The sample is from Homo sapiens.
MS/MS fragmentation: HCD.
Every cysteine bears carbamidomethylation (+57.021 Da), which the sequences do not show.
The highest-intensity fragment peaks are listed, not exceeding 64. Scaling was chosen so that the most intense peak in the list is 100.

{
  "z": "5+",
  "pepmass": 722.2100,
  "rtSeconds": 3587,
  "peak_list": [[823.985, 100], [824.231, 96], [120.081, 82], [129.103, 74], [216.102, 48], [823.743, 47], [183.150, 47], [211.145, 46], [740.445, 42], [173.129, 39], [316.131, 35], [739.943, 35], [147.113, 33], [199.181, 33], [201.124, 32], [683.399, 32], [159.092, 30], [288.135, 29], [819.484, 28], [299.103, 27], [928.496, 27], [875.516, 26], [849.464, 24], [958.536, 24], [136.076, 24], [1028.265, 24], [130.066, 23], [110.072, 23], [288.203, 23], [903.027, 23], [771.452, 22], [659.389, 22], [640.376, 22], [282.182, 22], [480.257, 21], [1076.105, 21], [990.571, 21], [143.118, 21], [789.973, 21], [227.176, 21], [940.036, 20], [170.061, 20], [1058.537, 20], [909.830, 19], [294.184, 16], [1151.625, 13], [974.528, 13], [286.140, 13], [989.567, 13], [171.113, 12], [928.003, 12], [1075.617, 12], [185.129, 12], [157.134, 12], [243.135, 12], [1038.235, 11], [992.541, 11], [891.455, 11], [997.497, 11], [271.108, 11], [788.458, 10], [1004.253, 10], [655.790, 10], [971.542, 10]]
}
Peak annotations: 147.113 -> y1, 640.376 -> y6, 683.399 -> y12^2, 739.943 -> y13^2, 875.516 -> y16^2, 940.036 -> y17^2, 989.567 -> y18^2, 1075.617 -> y20^2, 1004.253 -> y27^3, 316.131 -> b2, 129.103 -> y1-H2O, 288.135 -> a2, 282.182 -> int. PLA, 110.072 -> imm. H, 136.076 -> imm. Y, 159.092 -> imm. W, 740.445 -> y13^2 isotope
First choice: WEPLAVKLQTYKTAVETAVLLLRIDDIVSGHK (fairly high)
PTMs: none; Molecular formula: C166H272N42O47; Theoretical neutral mass: 3606.0185 Da; Observed mass: 3606.014 Da; Order not shown by the fragments: W1-E2, P3-A5, V6-K12, T13-A14, T17-V19, L21-D26, I27-H31